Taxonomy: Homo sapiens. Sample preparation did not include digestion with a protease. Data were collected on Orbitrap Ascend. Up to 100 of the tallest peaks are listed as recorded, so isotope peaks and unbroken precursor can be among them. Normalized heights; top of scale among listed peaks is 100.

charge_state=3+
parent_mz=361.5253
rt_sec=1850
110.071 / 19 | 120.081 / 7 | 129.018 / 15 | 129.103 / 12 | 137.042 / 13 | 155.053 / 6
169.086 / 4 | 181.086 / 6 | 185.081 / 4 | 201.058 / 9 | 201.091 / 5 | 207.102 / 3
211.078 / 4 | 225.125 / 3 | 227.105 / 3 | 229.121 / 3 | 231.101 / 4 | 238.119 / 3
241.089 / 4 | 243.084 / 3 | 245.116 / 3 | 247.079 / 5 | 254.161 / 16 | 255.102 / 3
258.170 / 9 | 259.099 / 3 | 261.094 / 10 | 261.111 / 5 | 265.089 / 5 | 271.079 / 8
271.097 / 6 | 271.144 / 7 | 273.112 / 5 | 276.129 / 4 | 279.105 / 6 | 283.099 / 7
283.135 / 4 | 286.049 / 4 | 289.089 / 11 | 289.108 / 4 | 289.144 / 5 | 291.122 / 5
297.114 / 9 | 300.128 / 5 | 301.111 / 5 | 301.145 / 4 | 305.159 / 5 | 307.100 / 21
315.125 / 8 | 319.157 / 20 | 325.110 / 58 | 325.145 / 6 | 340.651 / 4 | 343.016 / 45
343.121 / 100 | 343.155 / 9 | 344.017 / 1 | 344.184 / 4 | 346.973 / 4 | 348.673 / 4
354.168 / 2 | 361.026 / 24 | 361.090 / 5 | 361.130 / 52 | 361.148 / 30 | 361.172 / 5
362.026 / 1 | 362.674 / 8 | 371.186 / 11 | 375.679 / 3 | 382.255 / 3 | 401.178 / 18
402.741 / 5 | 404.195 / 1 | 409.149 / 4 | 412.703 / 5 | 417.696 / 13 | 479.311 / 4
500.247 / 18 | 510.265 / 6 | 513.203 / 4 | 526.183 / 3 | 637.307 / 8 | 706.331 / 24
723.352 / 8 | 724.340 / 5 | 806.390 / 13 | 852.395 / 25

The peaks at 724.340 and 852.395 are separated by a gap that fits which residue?
It works out to 128.055, which fits glutamine (Q) (residue mass 128.059).

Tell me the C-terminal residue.
Leucine or isoleucine, symbol L/I.

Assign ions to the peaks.
401.178: b3 +RED | 201.091: b3++ | 500.247: b4 +V | 637.307: b5 +H | 319.157: b5++ | 724.340: b6 +S | 852.395: b7 +Q | 706.331: b6-H2O | 417.696: b7-H2O++ | 110.071: imm(H)

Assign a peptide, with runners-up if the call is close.
REDVHSQVI - high, 98%

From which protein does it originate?
Tyrosine-protein phosphatase non-receptor type substrate 1 (SIRPA, P78324), residues 219 to 227 (not unique: other genes encoding it, 1).

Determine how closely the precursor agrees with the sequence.
theoretical_mz=361.5245; error=+2.3 ppm.

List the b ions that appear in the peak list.
b3, b4, b5, b6 and b7.

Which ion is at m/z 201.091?
That peak, m/z 201.091, is b3++: the first 3 residues (RED), charge 2+.